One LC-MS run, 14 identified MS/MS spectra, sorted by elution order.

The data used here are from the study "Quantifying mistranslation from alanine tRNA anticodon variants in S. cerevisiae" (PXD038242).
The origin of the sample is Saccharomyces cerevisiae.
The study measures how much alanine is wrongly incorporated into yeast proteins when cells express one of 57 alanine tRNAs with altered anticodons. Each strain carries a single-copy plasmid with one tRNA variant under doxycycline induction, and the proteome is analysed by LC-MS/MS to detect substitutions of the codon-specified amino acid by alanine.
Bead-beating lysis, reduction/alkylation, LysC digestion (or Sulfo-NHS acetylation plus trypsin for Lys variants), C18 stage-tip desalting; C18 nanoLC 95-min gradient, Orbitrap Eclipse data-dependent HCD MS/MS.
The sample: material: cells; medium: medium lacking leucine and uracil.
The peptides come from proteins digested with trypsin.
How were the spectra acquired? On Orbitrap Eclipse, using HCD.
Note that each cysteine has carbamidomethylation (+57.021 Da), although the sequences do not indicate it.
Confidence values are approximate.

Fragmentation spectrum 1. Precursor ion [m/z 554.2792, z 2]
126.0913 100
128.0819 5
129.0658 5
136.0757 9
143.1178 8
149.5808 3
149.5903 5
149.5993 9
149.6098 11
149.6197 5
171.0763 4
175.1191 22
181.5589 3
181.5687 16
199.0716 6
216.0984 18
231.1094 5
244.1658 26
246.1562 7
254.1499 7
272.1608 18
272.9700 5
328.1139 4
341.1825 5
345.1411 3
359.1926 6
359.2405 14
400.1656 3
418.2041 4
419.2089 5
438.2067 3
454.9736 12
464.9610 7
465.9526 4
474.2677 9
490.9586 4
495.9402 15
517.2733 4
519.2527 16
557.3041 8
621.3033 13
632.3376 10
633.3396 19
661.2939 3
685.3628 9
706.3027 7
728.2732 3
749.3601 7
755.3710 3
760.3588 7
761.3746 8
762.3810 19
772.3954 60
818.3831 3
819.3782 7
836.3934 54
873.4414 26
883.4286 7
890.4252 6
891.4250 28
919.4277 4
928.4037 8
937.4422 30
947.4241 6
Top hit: K(ac)TSQM(ox)DLAR
Assignment confidence: 0.99
Chemical formula: C44H78N14O17S
Fragment assignments: 126.0913 [Imm-K(ac)-NH3] | 143.1178 [a_1] | 175.1191 [y_1] | 244.1658 [a_2] | 246.1562 [y_2] | 254.1499 [b_2-H2O] | 272.1608 [b_2] | 341.1825 [b_3-H2O] | 359.1926 [b_3] | 359.2405 [y_3] | 474.2677 [y_4] | 557.3041 [y_5-CH4SO] | 621.3033 [y_5] | 685.3628 [y_6-CH4SO] | 749.3601 [y_6] | 772.3954 [y_7-CH4SO] | 818.3831 [y_7-H2O] | 836.3934 [y_7] | 873.4414 [y_8-CH4SO] | 919.4277 [y_8-H2O] | 937.4422 [y_8]
Probable co-eluting peptide: TNEELTNER [z=2] - 216.0984 [b_2] | 345.1411 [b_3] | 418.2041 [y_3] | 519.2527 [y_4] | 632.3376 [y_5] | 761.3746 [y_6] | 890.4252 [y_7]

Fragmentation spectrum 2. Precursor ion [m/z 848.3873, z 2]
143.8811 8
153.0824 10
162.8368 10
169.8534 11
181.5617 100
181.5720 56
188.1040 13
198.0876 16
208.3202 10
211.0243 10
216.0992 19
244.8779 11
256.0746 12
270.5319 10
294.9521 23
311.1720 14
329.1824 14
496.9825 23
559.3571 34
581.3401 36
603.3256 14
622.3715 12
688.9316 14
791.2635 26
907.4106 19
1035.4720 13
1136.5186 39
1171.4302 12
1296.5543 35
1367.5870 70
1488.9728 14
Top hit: NTIACTQSEESQATR
Assignment confidence: 0.90
Chemical formula: C65H110N22O29S
Fragment assignments: 188.1040 [a_2] | 198.0876 [b_2-H2O] | 216.0992 [b_2] | 311.1720 [b_3-H2O] | 329.1824 [b_3] | 907.4106 [y_8] | 1035.4720 [y_9] | 1136.5186 [y_10] | 1296.5543 [y_11] | 1367.5870 [y_12]

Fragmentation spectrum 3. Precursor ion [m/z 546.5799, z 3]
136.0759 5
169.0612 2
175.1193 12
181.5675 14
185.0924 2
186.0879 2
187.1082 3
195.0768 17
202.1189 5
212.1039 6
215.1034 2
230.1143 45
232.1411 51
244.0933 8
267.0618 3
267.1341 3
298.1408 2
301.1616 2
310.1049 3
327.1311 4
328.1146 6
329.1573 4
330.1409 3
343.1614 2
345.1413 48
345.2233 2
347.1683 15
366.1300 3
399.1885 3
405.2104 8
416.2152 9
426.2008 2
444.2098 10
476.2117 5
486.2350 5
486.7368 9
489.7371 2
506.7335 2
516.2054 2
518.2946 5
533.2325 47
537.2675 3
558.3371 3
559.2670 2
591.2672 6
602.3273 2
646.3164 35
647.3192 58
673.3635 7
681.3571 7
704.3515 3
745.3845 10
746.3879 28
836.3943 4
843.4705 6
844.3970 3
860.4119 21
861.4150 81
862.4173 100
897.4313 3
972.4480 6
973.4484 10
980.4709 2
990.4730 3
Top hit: NQDVHM(ox)SEYITER
Assignment confidence: 0.90
Chemical formula: C67H104N20O26S
Fragment assignments: 136.0759 [Imm-Y] | 175.1193 [y_1] | 330.1409 [a_3] | 405.2104 [y_3] | 518.2946 [y_4] | 559.2670 [y_9-CH4SO++] | 591.2672 [y_9++] | 681.3571 [y_5] | 897.4313 [y_7] | 980.4709 [y_8-CH4SO]

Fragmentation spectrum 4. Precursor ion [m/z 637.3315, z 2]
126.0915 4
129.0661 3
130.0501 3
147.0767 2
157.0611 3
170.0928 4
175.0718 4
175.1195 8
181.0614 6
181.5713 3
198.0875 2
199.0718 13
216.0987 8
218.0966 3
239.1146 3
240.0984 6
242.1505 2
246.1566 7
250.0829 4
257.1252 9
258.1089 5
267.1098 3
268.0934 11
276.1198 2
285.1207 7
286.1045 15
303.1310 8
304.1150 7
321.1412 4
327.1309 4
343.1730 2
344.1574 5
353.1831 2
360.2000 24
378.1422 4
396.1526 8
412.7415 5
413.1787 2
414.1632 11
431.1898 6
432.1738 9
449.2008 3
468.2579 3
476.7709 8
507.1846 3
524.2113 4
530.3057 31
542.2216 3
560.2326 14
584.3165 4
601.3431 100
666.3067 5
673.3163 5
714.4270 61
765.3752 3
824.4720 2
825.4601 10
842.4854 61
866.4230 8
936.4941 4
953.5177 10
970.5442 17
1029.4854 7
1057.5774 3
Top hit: (ac)-SSSQQIAK(ac)NAR
Assignment confidence: 0.99
Chemical formula: C51H88N18O20
Fragment assignments: 126.0915 [Imm-K(ac)-NH3] | 130.0501 [b_1] | 147.0767 [internal SS-CO] | 157.0611 [internal SS-H2O] | 175.0718 [internal SS] | 175.1195 [y_1] | 198.0875 [internal SQ-H2O] | 199.0718 [b_2-H2O] | 216.0987 [internal SQ] | 242.1505 [internal QI] | 246.1566 [y_2] | 257.1252 [internal QQ] | 276.1198 [a_3] | 285.1207 [internal SSQ-H2O] | 286.1045 [b_3-H2O] | 303.1310 [internal SSQ] | 304.1150 [b_3] | 343.1730 [y_3-NH3] | 344.1574 [internal SQQ] | 360.2000 [y_3] | 414.1632 [b_4-H2O] | 431.1898 [internal SSQQ] | 432.1738 [b_4] | 530.3057 [y_4] | 542.2216 [b_5-H2O] | 560.2326 [b_5] | 584.3165 [y_5-NH3] | 601.3431 [y_5] | 673.3163 [b_6] | 714.4270 [y_6] | 825.4601 [y_7-NH3] | 842.4854 [y_7] | 953.5177 [y_8-NH3] | 970.5442 [y_8] | 1057.5774 [y_9]
Probable co-eluting peptide: NMYTVSSTESR [z=2] - 666.3067 [y_6] | 765.3752 [y_7] | 866.4230 [y_8] | 1029.4854 [y_9]

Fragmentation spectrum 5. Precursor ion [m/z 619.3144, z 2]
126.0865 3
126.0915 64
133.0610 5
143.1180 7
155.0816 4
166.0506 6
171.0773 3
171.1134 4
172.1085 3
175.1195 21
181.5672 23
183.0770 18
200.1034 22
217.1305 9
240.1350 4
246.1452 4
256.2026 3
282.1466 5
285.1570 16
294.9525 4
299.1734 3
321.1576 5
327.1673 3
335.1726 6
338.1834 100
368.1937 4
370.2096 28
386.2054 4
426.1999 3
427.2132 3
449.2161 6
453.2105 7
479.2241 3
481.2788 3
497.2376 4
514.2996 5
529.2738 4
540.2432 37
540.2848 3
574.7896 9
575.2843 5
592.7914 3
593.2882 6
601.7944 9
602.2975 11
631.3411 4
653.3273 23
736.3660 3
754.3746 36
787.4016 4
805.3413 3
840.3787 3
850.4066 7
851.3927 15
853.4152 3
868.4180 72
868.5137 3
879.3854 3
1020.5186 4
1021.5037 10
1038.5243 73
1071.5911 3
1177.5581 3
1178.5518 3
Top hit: AQK(ac)NTISDYR
Assignment confidence: 0.99
Chemical formula: C52H84N16O19
Fragment assignments: 126.0915 [Imm-K(ac)-NH3] | 143.1180 [Imm-K(ac)] | 172.1085 [a_2] | 175.1195 [y_1] | 183.0770 [b_2-NH3] | 200.1034 [b_2] | 285.1570 [internal K(ac)N] | 299.1734 [internal QK(ac)] | 321.1576 [y_2-NH3] | 327.1673 [y_5++] | 338.1834 [y_2] | 368.1937 [internal K(ac)NT-H2O] | 370.2096 [b_3] | 386.2054 [internal K(ac)NT] | 426.1999 [y_7-NH3++] | 453.2105 [y_3] | 540.2432 [y_4] | 574.7896 [y_9-H2O++] | 575.2843 [y_9-NH3++] | 653.3273 [y_5] | 736.3660 [y_6-H2O] | 754.3746 [y_6] | 850.4066 [y_7-H2O] | 851.3927 [y_7-NH3] | 868.4180 [y_7] | 1020.5186 [y_8-H2O] | 1021.5037 [y_8-NH3] | 1038.5243 [y_8]

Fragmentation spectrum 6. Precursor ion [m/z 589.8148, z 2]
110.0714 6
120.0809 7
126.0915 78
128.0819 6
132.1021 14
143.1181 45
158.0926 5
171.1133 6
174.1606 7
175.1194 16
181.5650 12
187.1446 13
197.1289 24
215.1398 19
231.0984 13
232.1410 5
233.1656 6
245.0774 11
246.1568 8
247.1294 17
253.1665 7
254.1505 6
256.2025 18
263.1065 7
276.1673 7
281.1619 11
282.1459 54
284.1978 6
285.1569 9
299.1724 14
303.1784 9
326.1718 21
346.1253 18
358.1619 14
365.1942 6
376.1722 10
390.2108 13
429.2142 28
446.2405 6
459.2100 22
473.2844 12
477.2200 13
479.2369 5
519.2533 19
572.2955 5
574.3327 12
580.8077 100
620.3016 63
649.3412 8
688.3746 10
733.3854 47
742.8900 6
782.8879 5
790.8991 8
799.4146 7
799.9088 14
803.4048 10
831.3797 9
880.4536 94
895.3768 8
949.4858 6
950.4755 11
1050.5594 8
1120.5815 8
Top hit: QK(ac)FLTEQSR
Assignment confidence: 0.98
Chemical formula: C51H83N15O17
Fragment assignments: 120.0809 [Imm-F] | 126.0915 [Imm-K(ac)-NH3] | 143.1181 [Imm-K(ac)] | 158.0926 [y_1-NH3] | 175.1194 [y_1] | 187.1446 [internal LT-CO] | 197.1289 [internal LT-H2O] | 215.1398 [internal LT] | 231.0984 [internal TE] | 281.1619 [b_2-H2O] | 282.1459 [b_2-NH3] | 299.1724 [b_2] | 390.2108 [y_3] | 429.2142 [b_3-NH3] | 446.2405 [b_3] | 519.2533 [y_4] | 580.8077 [p-H2O++] | 620.3016 [y_5] | 733.3854 [y_6] | 880.4536 [y_7] | 1050.5594 [y_8]

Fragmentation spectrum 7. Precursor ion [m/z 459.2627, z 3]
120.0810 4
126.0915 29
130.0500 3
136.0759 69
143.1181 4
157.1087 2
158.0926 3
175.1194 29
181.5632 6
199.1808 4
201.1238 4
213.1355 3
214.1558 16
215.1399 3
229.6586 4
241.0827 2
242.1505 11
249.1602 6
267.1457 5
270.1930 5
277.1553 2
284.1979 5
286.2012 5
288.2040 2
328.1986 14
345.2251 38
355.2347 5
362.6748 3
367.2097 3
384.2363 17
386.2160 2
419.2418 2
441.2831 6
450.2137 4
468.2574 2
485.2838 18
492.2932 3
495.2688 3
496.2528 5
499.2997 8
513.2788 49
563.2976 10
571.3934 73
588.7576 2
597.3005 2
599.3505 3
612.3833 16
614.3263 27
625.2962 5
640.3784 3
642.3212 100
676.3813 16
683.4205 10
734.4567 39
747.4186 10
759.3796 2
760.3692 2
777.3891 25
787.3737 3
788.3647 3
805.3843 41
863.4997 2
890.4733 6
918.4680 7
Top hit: RLNEEYLIK(ac)R
Assignment confidence: 0.99
Chemical formula: C61H102N18O18
Fragment assignments: 126.0915 [Imm-K(ac)-NH3] | 136.0759 [Imm-Y] | 143.1181 [Imm-K(ac)] | 157.1087 [y_1-H2O] | 158.0926 [y_1-NH3] | 175.1194 [y_1] | 229.6586 [y_3++] | 249.1602 [internal YL-CO] | 270.1930 [b_2] | 277.1553 [internal YL] | 284.1979 [internal IK(ac)] | 286.2012 [y_4++] | 328.1986 [y_2-NH3] | 345.2251 [y_2] | 367.2097 [b_3-NH3] | 384.2363 [b_3] | 441.2831 [y_3-NH3] | 485.2838 [a_4] | 495.2688 [b_4-H2O] | 496.2528 [b_4-NH3] | 513.2788 [b_4] | 571.3934 [y_4] | 614.3263 [a_5] | 625.2962 [b_5-NH3] | 642.3212 [b_5] | 734.4567 [y_5] | 777.3891 [a_6] | 787.3737 [b_6-H2O] | 788.3647 [b_6-NH3] | 805.3843 [b_6] | 863.4997 [y_6] | 890.4733 [a_7] | 918.4680 [b_7]

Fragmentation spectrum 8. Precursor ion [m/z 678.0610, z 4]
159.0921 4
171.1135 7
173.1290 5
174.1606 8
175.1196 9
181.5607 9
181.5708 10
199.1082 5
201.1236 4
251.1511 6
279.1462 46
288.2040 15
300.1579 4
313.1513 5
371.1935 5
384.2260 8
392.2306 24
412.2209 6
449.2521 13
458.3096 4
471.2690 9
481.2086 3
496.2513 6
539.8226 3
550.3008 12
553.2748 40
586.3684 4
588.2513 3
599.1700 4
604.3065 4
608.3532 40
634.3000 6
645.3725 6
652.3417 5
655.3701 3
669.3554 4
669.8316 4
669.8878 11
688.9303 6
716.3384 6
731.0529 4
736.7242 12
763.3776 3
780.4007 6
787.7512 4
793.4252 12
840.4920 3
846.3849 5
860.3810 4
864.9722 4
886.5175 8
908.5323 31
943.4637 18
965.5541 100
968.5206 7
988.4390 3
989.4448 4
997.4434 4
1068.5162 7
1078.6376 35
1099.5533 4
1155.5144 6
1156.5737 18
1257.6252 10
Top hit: LAWHTSGTWDK(ac)HDNTGGSYGGTYR
Assignment confidence: 0.85
Chemical formula: C119H165N35O39
Fragment assignments: 159.0921 [Imm-W] | 175.1196 [y_1] | 496.2513 [y_4] | 553.2748 [y_5] | 716.3384 [y_6] | 846.3849 [b_14++] | 860.3810 [y_8] | 988.4390 [b_18-H2O++] | 997.4434 [b_18++] | 1155.5144 [b_10]

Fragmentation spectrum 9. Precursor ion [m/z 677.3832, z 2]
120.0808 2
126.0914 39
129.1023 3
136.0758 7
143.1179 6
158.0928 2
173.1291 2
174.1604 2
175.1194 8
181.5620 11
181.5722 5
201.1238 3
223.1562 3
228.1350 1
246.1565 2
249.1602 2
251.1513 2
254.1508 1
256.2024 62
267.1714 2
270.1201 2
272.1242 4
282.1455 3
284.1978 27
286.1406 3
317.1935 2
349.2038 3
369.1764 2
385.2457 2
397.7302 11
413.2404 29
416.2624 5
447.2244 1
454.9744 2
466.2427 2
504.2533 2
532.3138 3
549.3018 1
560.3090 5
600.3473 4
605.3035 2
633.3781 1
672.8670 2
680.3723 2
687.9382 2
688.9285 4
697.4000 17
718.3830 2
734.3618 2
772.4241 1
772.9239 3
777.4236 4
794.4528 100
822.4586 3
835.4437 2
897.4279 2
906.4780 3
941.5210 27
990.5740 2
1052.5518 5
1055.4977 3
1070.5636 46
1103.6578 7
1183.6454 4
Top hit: K(ac)IEFPPPSVAAR
Assignment confidence: 0.99
Chemical formula: C63H100N16O17
Fragment assignments: 120.0808 [Imm-F] | 126.0914 [Imm-K(ac)-NH3] | 143.1179 [a_1] | 158.0928 [y_1-NH3] | 175.1194 [y_1] | 246.1565 [y_2] | 256.2024 [a_2] | 267.1714 [b_2-NH3] | 282.1455 [internal PPS] | 284.1978 [b_2] | 317.1935 [y_3] | 349.2038 [y_7++] | 385.2457 [a_3] | 397.7302 [y_8++] | 413.2404 [b_3] | 416.2624 [y_4] | 532.3138 [a_4] | 549.3018 [internal PPPSVA] | 560.3090 [b_4] | 600.3473 [y_6] | 680.3723 [y_7-NH3] | 697.4000 [y_7] | 777.4236 [y_8-NH3] | 794.4528 [y_8] | 941.5210 [y_9] | 1052.5518 [y_10-H2O] | 1070.5636 [y_10] | 1183.6454 [y_11]

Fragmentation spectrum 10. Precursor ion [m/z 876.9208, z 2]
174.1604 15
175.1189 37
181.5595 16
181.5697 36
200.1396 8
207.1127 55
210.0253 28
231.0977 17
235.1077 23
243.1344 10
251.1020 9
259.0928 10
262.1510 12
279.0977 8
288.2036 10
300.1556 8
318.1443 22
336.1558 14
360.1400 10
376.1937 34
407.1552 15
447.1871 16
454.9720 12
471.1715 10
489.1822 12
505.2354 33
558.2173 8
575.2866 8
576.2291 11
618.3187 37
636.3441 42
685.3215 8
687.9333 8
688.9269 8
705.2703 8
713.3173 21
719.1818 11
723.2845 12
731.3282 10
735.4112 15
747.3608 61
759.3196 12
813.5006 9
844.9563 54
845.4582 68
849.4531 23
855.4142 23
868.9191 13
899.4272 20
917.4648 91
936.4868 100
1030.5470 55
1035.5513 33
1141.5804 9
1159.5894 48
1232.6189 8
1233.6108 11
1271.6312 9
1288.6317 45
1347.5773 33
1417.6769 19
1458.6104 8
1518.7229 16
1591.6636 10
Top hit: SFTEEEIK(ac)ELENSR
Assignment confidence: 0.99
Chemical formula: C74H117N19O30
Fragment assignments: 175.1189 [y_1] | 207.1127 [a_2] | 231.0977 [internal TE] | 235.1077 [b_2] | 243.1344 [internal EI] | 259.0928 [internal EE] | 262.1510 [y_2] | 300.1556 [internal K(ac)E] | 318.1443 [b_3-H2O] | 336.1558 [b_3] | 360.1400 [internal TEE] | 376.1937 [y_3] | 447.1871 [b_4-H2O] | 489.1822 [internal TEEE] | 505.2354 [y_4] | 576.2291 [b_5-H2O] | 618.3187 [y_5] | 705.2703 [b_6-H2O] | 723.2845 [b_6] | 747.3608 [y_6] | 917.4648 [y_7] | 1030.5470 [y_8] | 1141.5804 [y_9-H2O] | 1159.5894 [y_9] | 1288.6317 [y_10] | 1417.6769 [y_11] | 1518.7229 [y_12]

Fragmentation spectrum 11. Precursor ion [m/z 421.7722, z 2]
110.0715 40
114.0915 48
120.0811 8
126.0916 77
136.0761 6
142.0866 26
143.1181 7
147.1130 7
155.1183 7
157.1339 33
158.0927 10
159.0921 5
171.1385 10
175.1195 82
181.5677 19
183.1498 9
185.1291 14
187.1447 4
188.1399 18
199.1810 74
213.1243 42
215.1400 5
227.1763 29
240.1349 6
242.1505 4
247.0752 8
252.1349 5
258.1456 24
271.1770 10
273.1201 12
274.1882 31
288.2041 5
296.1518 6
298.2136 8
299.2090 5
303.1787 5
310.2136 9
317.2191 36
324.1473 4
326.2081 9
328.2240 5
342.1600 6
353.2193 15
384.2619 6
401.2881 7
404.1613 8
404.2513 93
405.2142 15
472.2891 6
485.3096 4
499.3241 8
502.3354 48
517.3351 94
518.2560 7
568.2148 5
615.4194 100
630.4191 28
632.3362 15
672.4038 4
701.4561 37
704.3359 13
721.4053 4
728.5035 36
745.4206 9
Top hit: (ac)-VALISK(ac)K
Assignment confidence: 0.90
Other candidates: (ac)-VALISKK(ac) (0.05)
Too few site-determining ions to place the modification firmly.
Chemical formula: C39H71N9O11
Fragment assignments (best match): 114.0915 [a_1] | 126.0916 [Imm-K(ac)-NH3] | 142.0866 [b_1] | 143.1181 [Imm-K(ac)] | 147.1130 [y_1] | 185.1291 [a_2] | 213.1243 [b_2] | 298.2136 [a_3] | 299.2090 [y_2-H2O] | 317.2191 [y_2] | 326.2081 [b_3] | 404.2513 [y_3] | 499.3241 [y_4-H2O] | 517.3351 [y_4] | 630.4191 [y_5] | 701.4561 [y_6]

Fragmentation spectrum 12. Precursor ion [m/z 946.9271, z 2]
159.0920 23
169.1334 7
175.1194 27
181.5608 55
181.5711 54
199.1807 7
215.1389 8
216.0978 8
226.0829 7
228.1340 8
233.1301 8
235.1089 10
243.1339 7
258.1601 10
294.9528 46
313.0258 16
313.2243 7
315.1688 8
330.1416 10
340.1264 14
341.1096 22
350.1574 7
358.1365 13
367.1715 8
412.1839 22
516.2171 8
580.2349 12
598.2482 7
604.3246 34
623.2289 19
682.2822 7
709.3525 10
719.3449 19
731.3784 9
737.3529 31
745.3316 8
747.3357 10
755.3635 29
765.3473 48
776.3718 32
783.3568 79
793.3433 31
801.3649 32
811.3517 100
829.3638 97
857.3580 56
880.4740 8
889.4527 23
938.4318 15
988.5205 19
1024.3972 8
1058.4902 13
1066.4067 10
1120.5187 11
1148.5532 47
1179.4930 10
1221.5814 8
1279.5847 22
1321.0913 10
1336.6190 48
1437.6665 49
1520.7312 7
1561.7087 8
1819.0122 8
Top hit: (pyro)-QNDVTGM(ox)CVIGDALNMR
Assignment confidence: 0.99
Chemical formula: C75H125N23O28S3
Fragment assignments: 175.1194 [y_1] | 226.0829 [b_2] | 341.1096 [b_3] | 580.2349 [b_6-H2O] | 598.2482 [b_6] | 604.3246 [y_5] | 719.3449 [y_6] | 776.3718 [y_7] | 889.4527 [y_8] | 988.5205 [y_9] | 1148.5532 [y_10]

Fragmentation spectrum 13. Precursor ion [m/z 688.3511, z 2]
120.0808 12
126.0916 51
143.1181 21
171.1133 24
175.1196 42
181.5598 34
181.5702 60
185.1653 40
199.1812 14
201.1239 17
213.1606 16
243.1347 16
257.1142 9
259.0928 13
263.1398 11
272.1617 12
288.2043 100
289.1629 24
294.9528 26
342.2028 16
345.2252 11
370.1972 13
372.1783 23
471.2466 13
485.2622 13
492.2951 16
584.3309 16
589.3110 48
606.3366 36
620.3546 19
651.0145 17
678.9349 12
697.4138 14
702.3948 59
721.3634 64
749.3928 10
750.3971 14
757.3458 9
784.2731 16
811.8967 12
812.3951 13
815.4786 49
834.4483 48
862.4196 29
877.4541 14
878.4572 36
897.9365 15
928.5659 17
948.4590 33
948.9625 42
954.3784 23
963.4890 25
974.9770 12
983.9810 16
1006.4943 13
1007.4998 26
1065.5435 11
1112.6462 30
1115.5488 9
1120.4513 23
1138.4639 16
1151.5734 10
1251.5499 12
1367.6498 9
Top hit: (ac)-VDLEQEFALGGR
Assignment confidence: 0.90
Chemical formula: C60H94N16O21
Fragment assignments: 120.0808 [Imm-F] | 175.1196 [y_1] | 257.1142 [b_2] | 289.1629 [y_3] | 342.2028 [a_3] | 370.1972 [b_3] | 620.3546 [y_6] | 749.3928 [y_7] | 877.4541 [y_8] | 1006.4943 [y_9]

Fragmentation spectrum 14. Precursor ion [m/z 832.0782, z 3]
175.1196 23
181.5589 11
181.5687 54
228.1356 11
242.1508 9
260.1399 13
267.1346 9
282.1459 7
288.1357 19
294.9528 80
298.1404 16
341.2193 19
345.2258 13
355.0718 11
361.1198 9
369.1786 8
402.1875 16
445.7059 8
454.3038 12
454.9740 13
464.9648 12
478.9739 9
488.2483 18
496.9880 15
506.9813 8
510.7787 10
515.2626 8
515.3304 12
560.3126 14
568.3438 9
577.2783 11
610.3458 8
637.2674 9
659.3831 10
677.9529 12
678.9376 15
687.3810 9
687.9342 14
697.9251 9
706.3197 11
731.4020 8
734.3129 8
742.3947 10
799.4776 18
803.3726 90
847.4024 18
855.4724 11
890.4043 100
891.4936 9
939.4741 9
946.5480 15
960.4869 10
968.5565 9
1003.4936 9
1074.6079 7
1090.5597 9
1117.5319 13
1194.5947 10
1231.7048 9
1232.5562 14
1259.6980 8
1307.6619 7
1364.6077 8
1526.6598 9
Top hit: TWNIGK(ac)LIYMDNISPEECIR
Assignment confidence: 0.99
Chemical formula: C110H172N28O34S2
Fragment assignments: 175.1196 [y_1] | 260.1399 [a_2] | 288.1357 [b_2] | 341.2193 [internal IGK(ac)] | 361.1198 [internal MDN] | 402.1875 [y_6++] | 445.7059 [y_7++] | 454.3038 [internal IGK(ac)L] | 515.2626 [b_4] | 577.2783 [y_4] | 706.3197 [y_5] | 742.3947 [b_6] | 803.3726 [y_6] | 855.4724 [b_7] | 890.4043 [y_7] | 968.5565 [b_8] | 1003.4936 [y_8] | 1117.5319 [y_9] | 1232.5562 [y_10] | 1526.6598 [y_12]